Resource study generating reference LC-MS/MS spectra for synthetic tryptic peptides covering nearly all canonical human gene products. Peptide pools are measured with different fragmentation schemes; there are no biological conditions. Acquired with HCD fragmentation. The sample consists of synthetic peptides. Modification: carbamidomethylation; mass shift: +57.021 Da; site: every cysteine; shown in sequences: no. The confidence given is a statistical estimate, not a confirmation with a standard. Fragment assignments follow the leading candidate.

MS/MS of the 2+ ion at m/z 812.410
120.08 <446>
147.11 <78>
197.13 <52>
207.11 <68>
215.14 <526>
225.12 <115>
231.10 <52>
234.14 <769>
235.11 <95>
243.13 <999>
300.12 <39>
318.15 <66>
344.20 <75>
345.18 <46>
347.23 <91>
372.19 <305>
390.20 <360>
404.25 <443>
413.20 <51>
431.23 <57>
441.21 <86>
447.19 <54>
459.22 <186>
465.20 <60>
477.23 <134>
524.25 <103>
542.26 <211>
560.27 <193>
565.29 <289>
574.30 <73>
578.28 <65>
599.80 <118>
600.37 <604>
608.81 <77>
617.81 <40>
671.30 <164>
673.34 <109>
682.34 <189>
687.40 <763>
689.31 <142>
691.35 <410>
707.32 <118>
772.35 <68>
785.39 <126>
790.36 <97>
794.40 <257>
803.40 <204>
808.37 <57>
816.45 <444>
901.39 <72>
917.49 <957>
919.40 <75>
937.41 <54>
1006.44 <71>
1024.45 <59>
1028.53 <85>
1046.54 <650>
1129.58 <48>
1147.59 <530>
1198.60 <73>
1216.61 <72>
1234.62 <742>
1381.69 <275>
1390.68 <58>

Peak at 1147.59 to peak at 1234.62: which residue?
The residue matching the gap of 87.03 is serine (S), residue mass 87.03.

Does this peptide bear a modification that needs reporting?
No, none to report.

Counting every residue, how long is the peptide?
The peptide has 15 residues.

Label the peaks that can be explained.
y1 +K = 147.11; y2 +S = 234.14; y3 +L = 347.23; y4 +G = 404.25; y6 +PV = 600.37; y7 +S = 687.40; y8 +E = 816.45; y9 +T = 917.49; y10 +E = 1046.54; y11 +T = 1147.59; y11²⁺ = 574.30; y12 +S = 1234.62; y12²⁺ = 617.81; y13 +F = 1381.69; y13²⁺ = 691.35; b2 +EL = 243.13; b3 +F = 390.20; b4 +S = 477.23; b5 +T = 578.28; b6 +E = 707.32; b7 +T = 808.37; b8 +E = 937.41; b9 +S = 1024.45; b13 = 1390.68; y10-H2O = 1028.53; y11-H2O = 1129.58; y11-H2O²⁺ = 565.29; y12-H2O = 1216.61; y12-H2O²⁺ = 608.81; y13-H2O²⁺ = 682.34; b2-H2O = 225.12; b3-H2O = 372.19; b4-H2O = 459.22; b5-H2O = 560.27; b6-H2O = 689.31; b7-H2O = 790.36; b8-H2O = 919.40; b9-H2O = 1006.44; a2 = 215.14; prec-H2O²⁺ = 803.40; int. PV = 197.13; int. FS-CO = 207.11; int. TE = 231.10; int. FS = 235.11; int. ESPV = 413.20; int. FSTE = 465.20; F immonium = 120.08

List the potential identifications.
ELFSTETESPVGLSK (firm)

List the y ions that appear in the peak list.
y1, y2, y3, y4, y6, y7, y8, y9, y10, y11, y12 and y13.

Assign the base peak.
The signal at m/z 243.13 corresponds to b2, namely the first 2 residues (EL), charge 1+.

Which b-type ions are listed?
b2, b3, b4, b5, b6, b7, b8, b9 and b13.

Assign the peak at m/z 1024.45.
m/z 1024.45 is b9: the first 9 residues (ELFSTETES), charge 1+.